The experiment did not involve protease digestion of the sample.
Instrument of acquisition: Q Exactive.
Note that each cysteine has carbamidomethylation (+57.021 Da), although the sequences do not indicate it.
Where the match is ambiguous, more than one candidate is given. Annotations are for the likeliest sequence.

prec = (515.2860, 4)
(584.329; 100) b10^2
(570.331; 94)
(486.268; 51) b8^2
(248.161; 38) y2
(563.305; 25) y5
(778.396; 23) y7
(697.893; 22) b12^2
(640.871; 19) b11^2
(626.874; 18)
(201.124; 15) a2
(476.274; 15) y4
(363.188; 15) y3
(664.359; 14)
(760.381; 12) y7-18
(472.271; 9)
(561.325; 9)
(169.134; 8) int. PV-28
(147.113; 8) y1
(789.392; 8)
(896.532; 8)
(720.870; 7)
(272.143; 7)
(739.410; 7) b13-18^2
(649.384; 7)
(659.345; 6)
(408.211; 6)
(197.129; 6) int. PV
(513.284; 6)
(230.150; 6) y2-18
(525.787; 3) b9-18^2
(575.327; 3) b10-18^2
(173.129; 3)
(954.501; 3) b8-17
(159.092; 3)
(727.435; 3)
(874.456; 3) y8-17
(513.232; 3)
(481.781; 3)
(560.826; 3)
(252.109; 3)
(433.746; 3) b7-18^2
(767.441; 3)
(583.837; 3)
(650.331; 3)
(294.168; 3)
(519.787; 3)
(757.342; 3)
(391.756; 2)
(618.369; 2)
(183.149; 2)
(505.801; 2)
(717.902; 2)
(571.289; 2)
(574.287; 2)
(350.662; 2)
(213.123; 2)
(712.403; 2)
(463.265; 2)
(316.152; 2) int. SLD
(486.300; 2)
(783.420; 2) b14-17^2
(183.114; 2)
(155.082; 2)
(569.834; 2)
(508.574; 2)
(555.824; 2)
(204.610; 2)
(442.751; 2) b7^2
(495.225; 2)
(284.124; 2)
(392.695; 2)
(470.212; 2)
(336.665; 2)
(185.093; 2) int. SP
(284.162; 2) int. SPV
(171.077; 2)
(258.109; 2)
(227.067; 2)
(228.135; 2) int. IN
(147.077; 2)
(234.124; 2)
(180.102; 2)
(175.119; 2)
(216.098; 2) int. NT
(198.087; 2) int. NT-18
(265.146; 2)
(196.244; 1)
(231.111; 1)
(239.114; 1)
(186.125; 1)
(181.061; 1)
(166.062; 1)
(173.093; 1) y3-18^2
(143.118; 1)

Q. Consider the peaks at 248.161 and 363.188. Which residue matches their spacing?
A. The separation is 115.027, consistent with aspartate (D) at residue mass 115.027.

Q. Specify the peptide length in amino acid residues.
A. 18 residues in total.

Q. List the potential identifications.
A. EVERRLTSPVINTSLDTK
ID confidence: 0.99
Competing matches: none found

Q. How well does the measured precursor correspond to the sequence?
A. The calculated m/z equals 515.2852; accordingly, the error equals +1.6 ppm.

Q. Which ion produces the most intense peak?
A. m/z 584.329, ion b10^2, the first 10 residues (EVERRLTSPV), charge 2+.